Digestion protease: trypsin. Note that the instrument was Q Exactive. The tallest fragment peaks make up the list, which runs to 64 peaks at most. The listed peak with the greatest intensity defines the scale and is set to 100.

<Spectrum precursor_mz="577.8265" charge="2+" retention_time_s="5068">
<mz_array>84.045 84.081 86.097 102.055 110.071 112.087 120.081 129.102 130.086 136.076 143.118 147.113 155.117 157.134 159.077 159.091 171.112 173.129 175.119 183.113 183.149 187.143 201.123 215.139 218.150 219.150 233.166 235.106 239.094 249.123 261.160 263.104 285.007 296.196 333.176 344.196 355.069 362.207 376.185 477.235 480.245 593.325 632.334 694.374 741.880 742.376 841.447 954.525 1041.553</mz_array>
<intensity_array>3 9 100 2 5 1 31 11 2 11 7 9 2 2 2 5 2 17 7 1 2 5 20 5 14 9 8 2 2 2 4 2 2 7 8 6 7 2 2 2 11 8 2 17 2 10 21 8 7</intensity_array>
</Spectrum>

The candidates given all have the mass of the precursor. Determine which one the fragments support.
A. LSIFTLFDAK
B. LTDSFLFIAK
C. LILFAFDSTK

Option: A; peptide: LSIFTLFDAK. Totals of matched b and y ions: 10 for A, 5 for B and 2 for C.

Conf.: almost certain
Fragment matches: 86.10 = imm L/I; 120.08 = imm F; 841.45 = y7; 201.12 = b2; 173.13 = a2; 694.37 = y6; 218.15 = y2; 480.25 = y4; 129.10 = y1-H2O; 84.08 = imm K-NH3; 147.11 = y1; 233.17 = internal-IF-CO; 954.53 = y8; 333.18 = y3; 593.33 = y5; 296.20 = b3-H2O; 1041.55 = y9; 344.20 = internal-IFT-H2O; 215.14 = internal-TL; 187.14 = internal-TL-CO; 261.16 = internal-IF; 376.19 = internal-LFD; 477.24 = internal-TLFD; 249.12 = internal-FT; 362.21 = internal-IFT; 263.10 = internal-FD; 130.09 = y1-NH3; 235.11 = internal-FD-CO; 183.11 = b2-H2O